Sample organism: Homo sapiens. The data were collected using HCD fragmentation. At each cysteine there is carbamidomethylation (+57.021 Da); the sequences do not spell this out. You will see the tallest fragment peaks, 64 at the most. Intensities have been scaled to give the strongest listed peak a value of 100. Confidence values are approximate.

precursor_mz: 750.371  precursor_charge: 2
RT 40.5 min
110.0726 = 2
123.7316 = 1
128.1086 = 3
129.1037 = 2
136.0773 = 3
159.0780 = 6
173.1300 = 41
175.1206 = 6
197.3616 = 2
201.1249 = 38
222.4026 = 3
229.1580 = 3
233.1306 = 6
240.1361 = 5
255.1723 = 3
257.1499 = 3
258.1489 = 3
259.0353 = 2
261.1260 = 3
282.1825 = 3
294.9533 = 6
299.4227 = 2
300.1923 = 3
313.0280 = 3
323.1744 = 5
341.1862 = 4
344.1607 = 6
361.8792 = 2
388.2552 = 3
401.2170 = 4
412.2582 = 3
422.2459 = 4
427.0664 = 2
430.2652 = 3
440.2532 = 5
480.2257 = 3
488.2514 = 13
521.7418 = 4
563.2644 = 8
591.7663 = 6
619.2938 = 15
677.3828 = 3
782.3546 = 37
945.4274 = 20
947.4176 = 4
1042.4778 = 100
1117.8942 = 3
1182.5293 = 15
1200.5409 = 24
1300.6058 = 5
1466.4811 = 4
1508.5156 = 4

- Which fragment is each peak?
  136.0773 Y immonium, 159.0780 internal-GT, 173.1300 a2, 175.1206 y1, 201.1249 b2, 233.1306 internal-PY-CO, 240.1361 internal-VGT-H2O, 258.1489 internal-VGT, 261.1260 internal-PY, 282.1825 b3-H2O, 300.1923 b3, 401.2170 y3, 440.2532 b5-H2O, 488.2514 y4, 521.7418 y8++, 563.2644 y9-H2O++, 591.7663 y10-H2O++, 619.2938 y5, 782.3546 y6, 945.4274 y7, 1042.4778 y8, 1182.5293 y10-H2O, 1200.5409 y10

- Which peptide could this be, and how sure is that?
  1) SLVGTPYYMSPER, probability 99%

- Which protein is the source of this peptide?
  Serine/threonine-protein kinase Nek6 (NEK6, Q9HC98), residues 206 to 218; number of other genes with the same peptide: 1.